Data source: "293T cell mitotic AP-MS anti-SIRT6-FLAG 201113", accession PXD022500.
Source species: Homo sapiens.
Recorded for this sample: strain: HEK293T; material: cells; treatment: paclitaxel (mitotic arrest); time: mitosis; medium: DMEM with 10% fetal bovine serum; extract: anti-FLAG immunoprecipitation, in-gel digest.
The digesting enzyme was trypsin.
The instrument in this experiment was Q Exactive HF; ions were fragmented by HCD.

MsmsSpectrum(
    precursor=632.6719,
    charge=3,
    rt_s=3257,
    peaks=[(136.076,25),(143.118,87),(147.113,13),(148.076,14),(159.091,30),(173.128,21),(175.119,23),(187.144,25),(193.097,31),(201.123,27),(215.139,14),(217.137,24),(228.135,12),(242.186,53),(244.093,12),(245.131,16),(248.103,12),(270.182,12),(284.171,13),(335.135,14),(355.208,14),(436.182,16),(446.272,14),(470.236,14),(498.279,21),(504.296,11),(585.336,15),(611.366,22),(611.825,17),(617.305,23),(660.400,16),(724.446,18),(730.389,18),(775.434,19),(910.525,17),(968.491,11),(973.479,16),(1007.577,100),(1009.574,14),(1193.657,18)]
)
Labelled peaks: 175.12 [y1 +R] | 498.28 [y4 +HSV] | 611.37 [y5 +L] | 724.45 [y6 +L] | 910.53 [y7 +W] | 1007.58 [y8 +P] | 504.30 [y8^2] | 1193.66 [y9 +W] | 270.18 [b2 +(+57.02)-LV] | 470.24 [b4-18] | 143.12 [a1] | 242.19 [a2] | 159.09 [immonium W]
Proposed peptide: (+57.02)-LVAM(+15.99)GSAWPWLLHSVR (leaning)
Measured neutral mass: 1894.994 Da